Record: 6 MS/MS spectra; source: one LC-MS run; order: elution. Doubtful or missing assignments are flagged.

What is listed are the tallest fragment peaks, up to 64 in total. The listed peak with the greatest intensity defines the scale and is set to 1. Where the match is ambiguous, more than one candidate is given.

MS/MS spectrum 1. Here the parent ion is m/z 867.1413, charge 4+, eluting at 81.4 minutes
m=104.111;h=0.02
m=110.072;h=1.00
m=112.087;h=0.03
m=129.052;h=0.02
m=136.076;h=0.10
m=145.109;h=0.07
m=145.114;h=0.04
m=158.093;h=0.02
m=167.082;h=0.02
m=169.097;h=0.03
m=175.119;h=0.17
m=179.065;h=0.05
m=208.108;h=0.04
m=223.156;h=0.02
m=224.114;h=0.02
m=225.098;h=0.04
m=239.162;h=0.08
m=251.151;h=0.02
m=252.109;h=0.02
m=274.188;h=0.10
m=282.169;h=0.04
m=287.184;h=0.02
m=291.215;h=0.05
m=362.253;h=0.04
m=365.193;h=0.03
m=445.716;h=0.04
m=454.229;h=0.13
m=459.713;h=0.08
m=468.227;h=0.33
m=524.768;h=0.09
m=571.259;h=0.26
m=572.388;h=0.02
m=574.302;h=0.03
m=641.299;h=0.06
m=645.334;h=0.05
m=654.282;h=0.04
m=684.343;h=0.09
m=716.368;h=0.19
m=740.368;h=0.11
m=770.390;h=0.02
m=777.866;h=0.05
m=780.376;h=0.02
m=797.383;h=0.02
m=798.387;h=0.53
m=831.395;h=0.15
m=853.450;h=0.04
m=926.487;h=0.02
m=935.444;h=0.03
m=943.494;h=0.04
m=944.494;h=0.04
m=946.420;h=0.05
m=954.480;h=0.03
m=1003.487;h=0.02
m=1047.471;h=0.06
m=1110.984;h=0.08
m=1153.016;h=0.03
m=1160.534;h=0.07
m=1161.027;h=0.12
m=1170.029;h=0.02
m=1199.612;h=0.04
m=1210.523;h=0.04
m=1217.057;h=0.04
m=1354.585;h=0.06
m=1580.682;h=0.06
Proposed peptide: [iTRAQ4plex]-HSSDINHLVTQGRES[Phospho]PEGSYTDDANQEVR
Assignment confidence: highly likely, 90%
Also possible: [iTRAQ4plex]-HSSDINHLVT[Phospho]QGRESPEGSYTDDANQEVR (less likely, 10%)
Calculated mass: 3464.5352 Da
Observed mass: 3464.536 Da
Fragment annotation for the leading candidate:
  175.119 y1
  274.188 y2
  645.334 y5
  716.368 y6
  831.395 y7
  946.420 y8
  1047.471 y9
  1210.523 y10
  1354.585 y12
  1580.682 y14
  282.169 b1
  571.259 b4
  684.343 b5
  798.387 b6
  935.444 b7
  468.227 b7^2+
  524.768 b8^2+
  574.302 b9^2+
  158.093 y1-NH3
  1110.984 y20-H3PO4^2+
  1160.534 y21-H3PO4^2+
  1217.057 y22-H3PO4^2+
  780.376 b6-H2O
  459.713 b7-NH3^2+
  770.390 a6
  223.156 int(HL-CO)
  224.114 int(NH-CO)
  251.151 int(HL)
  252.109 int(NH)
  365.193 int(INH)
  110.072 immonium H
  112.087 immonium R-NH3
  136.076 immonium Y
  145.109 whole tag
  1161.027 y21-H3PO4^2+ isotope

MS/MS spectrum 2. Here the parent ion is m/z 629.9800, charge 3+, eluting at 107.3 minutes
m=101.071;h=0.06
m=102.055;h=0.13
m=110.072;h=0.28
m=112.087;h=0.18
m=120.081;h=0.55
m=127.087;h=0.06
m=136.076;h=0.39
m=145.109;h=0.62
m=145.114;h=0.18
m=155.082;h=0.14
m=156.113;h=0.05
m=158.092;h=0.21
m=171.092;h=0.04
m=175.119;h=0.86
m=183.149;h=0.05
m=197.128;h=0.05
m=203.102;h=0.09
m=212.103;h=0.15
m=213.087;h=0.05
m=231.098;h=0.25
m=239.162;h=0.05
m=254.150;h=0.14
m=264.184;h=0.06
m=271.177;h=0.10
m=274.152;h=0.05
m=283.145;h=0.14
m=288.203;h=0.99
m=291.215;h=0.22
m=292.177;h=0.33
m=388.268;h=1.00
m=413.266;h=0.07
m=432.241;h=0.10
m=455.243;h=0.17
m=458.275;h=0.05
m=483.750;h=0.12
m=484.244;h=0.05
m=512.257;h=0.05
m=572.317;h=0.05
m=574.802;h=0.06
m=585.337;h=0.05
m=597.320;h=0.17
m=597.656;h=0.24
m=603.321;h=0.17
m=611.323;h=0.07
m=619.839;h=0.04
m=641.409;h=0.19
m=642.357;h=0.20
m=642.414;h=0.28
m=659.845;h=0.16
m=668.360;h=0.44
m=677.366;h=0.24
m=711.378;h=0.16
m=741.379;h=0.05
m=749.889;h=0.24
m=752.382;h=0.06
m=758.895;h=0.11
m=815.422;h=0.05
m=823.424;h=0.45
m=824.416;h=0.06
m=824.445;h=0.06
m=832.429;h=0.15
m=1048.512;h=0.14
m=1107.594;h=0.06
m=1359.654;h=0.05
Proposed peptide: [iTRAQ4plex]-FYPNSGRLS[Phospho]GPAELR
Assignment confidence: almost certain, 98%
Calculated mass: 1886.9162 Da
Observed mass: 1886.918 Da
Fragment annotation:
  175.119 y1
  288.203 y2
  585.337 y5
  642.357 y6
  292.177 b1
  455.243 b2
  483.750 b7^2+
  158.092 y1-NH3
  271.177 y2-NH3
  711.378 y7-H3PO4
  619.839 y12-H3PO4^2+
  668.360 y13-H3PO4^2+
  749.889 y14-H3PO4^2+
  574.802 b9-H3PO4^2+
  264.184 a1
  597.320 parent-H3PO4^3+
  127.087 int(GP-CO)
  155.082 int(GP)
  212.103 int(PN)
  512.257 int(PNSGR)
  102.055 immonium E
  112.087 immonium R-NH3
  120.081 immonium F
  136.076 immonium Y
  145.109 whole tag
  597.656 parent-H3PO4^3+ isotope

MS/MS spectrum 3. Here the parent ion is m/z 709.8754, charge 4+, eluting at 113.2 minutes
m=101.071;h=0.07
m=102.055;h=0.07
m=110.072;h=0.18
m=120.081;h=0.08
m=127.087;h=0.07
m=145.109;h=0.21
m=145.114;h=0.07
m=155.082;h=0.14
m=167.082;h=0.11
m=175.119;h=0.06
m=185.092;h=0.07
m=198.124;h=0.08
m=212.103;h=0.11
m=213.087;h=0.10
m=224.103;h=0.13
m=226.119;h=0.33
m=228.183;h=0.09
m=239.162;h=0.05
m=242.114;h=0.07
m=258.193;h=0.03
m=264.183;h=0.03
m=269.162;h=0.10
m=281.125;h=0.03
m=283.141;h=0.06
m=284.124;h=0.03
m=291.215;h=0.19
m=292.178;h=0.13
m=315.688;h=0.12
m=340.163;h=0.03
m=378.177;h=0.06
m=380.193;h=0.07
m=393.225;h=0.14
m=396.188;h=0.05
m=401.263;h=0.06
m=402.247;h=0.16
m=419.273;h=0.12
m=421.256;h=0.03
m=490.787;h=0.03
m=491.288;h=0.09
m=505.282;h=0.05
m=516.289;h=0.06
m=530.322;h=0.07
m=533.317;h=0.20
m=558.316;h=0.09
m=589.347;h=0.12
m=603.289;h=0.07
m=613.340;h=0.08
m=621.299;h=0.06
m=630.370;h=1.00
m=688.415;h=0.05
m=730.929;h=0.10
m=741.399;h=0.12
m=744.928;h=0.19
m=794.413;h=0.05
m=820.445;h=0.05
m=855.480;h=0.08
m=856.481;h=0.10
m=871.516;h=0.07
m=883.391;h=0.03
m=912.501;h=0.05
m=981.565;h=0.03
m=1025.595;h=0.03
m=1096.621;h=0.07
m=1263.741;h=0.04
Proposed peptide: [iTRAQ4plex]-FTPVVSK[iTRAQ4plex]FS[Phospho]PGAPSGPGPQPNQK[iTRAQ4plex]
Assignment confidence: highly likely, 85%
Also possible: [iTRAQ4plex]-FTPVVS[Phospho]K[iTRAQ4plex]FSPGAPSGPGPQPNQK[iTRAQ4plex] (less likely, 10%)
Calculated mass: 2835.4686 Da
Observed mass: 2835.472 Da
Fragment annotation for the leading candidate:
  291.215 y1
  419.273 y2
  533.317 y3
  630.370 y4
  315.688 y4^2+
  855.480 y6
  912.501 y7
  505.282 y8^2+
  292.178 b1
  393.225 b2
  589.347 b4
  688.415 b5
  401.263 y2-H2O
  402.247 y2-NH3
  516.289 y3-NH3
  613.340 y4-NH3
  741.399 y5-NH3
  1263.741 b9-H3PO4
  744.928 b12-H3PO4^2+
  264.183 a1
  127.087 int(PG-CO)
  155.082 int(PG)
  167.082 int(PS-H2O)
  185.092 int(PS)
  198.124 int(PQ-CO)
  212.103 int(PN)
  224.103 int(PSG-H2O)
  226.119 int(PQ)
  242.114 int(PSG)
  283.141 int(GPQ)
  340.163 int(QPN)
  380.193 int(PGPQ)
  396.188 int(PSGPG)
  101.071 immonium Q
  120.081 immonium F
  145.109 whole tag

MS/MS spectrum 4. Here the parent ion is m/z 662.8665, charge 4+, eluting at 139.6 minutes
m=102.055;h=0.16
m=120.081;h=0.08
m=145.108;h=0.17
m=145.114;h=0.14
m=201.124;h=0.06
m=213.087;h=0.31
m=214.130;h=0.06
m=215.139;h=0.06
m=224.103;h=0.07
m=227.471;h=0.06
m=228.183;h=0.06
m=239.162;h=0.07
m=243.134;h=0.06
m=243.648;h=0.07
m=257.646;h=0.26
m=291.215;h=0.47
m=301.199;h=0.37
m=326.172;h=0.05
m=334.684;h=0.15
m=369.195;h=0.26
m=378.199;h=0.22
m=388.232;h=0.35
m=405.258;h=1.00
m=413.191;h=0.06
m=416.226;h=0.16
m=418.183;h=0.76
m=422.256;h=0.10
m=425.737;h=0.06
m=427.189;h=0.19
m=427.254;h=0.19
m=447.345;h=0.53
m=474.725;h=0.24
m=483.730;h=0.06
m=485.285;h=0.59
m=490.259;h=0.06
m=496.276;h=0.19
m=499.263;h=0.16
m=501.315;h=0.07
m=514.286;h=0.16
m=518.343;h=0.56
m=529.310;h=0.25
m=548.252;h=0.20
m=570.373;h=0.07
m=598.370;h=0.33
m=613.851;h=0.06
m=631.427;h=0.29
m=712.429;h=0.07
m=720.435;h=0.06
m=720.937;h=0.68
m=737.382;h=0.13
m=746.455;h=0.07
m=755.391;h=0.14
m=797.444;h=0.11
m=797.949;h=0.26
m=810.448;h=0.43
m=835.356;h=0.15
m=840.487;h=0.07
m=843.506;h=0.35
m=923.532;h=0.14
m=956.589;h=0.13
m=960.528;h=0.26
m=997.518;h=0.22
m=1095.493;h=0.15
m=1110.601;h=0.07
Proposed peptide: [iTRAQ4plex]-RGS[Phospho]SPGSLEIPK[iTRAQ4plex]DLPDILNK[iTRAQ4plex]
Assignment confidence: more likely than not, 70%
Also possible: [iTRAQ4plex]-RGSS[Phospho]PGSLEIPK[iTRAQ4plex]DLPDILNK[iTRAQ4plex] (less likely, 25%)
Observed mass: 2647.437 Da
Fragment annotation for the leading candidate:
  291.215 y1
  405.258 y2
  518.343 y3
  631.427 y4
  746.455 y5
  843.506 y6
  422.256 y6^2+
  956.589 y7
  720.937 y10^2+
  427.189 b7^2+
  483.730 b8^2+
  1095.493 b9
  548.252 b9^2+
  388.232 y2-NH3
  501.315 y3-NH3
  712.429 y10-NH3^2+
  427.254 b3-H3PO4
  214.130 b3-H3PO4^2+
  514.286 b4-H3PO4
  257.646 b4-H3PO4^2+
  334.684 b6-H3PO4^2+
  755.391 b7-H3PO4
  835.356 b7-H2O
  378.199 b7-H3PO4^2+
  418.183 b7-H2O^2+
  474.725 b8-H2O^2+
  997.518 b9-H3PO4
  499.263 b9-H3PO4^2+
  1110.601 b10-H3PO4
  797.949 b13-H3PO4^2+
  960.528 b16-H3PO4^2+
  201.124 int(SL)
  213.087 int(PD)
  215.139 int(LE-CO)
  243.134 int(LE)
  326.172 int(DLP)
  485.285 int(PK[iTRAQ4plex]D)
  598.370 int(IPK[iTRAQ4plex]D)
  810.448 int(PK[iTRAQ4plex]DLPD)
  102.055 immonium E
  145.108 whole tag

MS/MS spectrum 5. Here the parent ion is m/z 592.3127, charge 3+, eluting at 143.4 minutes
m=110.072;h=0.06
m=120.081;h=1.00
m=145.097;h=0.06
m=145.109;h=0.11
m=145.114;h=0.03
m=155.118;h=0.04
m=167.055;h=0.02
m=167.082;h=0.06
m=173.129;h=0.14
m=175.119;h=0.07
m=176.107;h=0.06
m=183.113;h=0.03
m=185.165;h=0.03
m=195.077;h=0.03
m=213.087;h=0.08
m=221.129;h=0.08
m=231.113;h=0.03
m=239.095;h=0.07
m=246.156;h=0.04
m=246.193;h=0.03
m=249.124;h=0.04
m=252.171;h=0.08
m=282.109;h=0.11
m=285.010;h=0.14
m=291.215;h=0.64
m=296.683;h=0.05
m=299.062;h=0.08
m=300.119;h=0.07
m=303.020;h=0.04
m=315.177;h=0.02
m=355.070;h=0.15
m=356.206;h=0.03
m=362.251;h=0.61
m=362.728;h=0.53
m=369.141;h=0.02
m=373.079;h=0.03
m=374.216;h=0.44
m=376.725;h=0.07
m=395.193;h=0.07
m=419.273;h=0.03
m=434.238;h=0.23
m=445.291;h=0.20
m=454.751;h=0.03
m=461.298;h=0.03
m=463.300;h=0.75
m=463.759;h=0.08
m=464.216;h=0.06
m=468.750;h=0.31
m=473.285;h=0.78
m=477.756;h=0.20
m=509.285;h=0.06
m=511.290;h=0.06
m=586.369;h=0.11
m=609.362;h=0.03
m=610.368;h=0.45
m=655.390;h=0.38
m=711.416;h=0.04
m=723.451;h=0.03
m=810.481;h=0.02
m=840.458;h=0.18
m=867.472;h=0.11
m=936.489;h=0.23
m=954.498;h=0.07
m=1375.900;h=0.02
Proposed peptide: [iTRAQ4plex]-TQVLS[Phospho]PDSLFTAK[iTRAQ4plex]
Assignment confidence: almost certain, 99%
Calculated mass: 1773.9158 Da
Observed mass: 1773.916 Da
Fragment annotation:
  291.215 y1
  362.251 y2
  463.300 y3
  610.368 y4
  723.451 y5
  810.481 y6
  246.156 b1
  374.216 b2
  473.285 b3
  586.369 b4
  296.683 y4-H2O^2+
  454.751 y7-NH3^2+
  356.206 b2-H2O
  655.390 b5-H3PO4
  867.472 b7-H3PO4
  954.498 b8-H3PO4
  445.291 a3
  213.087 int(PD)
  221.129 int(FT-CO)
  231.113 int(FT-H2O)
  249.124 int(FT)
  282.109 int(PDS-H2O)
  300.119 int(PDS)
  120.081 immonium F
  145.109 whole tag

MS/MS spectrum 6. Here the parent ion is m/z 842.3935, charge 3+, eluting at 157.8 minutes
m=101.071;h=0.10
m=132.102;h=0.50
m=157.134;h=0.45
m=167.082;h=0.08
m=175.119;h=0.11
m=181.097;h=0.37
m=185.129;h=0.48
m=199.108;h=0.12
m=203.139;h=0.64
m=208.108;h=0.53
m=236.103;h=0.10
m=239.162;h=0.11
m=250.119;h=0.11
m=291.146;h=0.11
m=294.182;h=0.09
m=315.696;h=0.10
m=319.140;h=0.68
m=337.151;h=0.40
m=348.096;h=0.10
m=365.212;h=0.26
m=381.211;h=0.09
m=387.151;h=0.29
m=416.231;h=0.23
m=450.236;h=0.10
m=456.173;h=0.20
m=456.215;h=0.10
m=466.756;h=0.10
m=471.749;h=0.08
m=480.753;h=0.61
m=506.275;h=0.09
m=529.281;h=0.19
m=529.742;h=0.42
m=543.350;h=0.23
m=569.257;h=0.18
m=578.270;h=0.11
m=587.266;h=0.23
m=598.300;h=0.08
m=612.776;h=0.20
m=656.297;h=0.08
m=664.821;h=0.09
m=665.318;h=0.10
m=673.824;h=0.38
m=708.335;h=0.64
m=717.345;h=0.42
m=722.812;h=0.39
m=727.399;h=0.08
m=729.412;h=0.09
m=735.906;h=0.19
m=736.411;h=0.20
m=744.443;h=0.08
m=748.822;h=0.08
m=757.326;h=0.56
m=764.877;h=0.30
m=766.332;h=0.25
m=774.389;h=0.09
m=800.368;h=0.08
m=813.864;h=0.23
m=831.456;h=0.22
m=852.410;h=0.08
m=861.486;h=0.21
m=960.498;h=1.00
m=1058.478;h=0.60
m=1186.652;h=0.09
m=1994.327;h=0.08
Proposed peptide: [iTRAQ4plex]-K[iTRAQ4plex]GS[Phospho]SSNEPSSDSLSS[Phospho]PTLLAL
Assignment confidence: less likely, 30%
Also possible: [iTRAQ4plex]-K[iTRAQ4plex]GSS[Phospho]SNEPSSDSLSS[Phospho]PTLLAL (less likely, 20%); [iTRAQ4plex]-K[iTRAQ4plex]GSSS[Phospho]NEPSSDSLSS[Phospho]PTLLAL (less likely, 10%); [iTRAQ4plex]-K[iTRAQ4plex]GS[Phospho]SSNEPSSDSLSSPT[Phospho]LLAL (less likely, 5%)
Observed mass: 2524.159 Da
Fragment annotation for the leading candidate:
  132.102 y1
  203.139 y2
  1058.478 b7
  529.742 b7^2+
  578.270 b8^2+
  722.812 b11^2+
  766.332 b12^2+
  185.129 y2-H2O
  543.350 b3-H3PO4
  315.696 b4-H3PO4^2+
  831.456 b6-H3PO4
  416.231 b6-H3PO4^2+
  456.215 b6-H2O^2+
  960.498 b7-H3PO4
  480.753 b7-H3PO4^2+
  529.281 b8-H3PO4^2+
  569.257 b8-H2O^2+
  612.776 b9-H2O^2+
  656.297 b10-H2O^2+
  673.824 b11-H3PO4^2+
  717.345 b12-H3PO4^2+
  757.326 b12-H2O^2+
  813.864 b13-H2O^2+
  181.097 int(PT-H2O)
  199.108 int(PT)
  387.151 int(PSSD)
  587.266 int(PSSDSL)

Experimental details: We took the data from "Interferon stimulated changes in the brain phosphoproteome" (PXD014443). This sample is of Mus musculus origin. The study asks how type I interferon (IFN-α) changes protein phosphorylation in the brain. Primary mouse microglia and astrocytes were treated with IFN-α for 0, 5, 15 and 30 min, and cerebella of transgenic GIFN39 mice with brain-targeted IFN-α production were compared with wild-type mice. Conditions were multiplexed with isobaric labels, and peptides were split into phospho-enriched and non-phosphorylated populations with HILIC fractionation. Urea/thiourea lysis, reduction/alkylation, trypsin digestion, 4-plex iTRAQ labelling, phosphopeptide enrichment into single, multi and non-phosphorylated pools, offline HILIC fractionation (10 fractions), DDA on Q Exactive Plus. Recorded for this sample: material: primary astrocytes; extract: singly phosphorylated peptides; fraction: 2. Digestion protease: trypsin.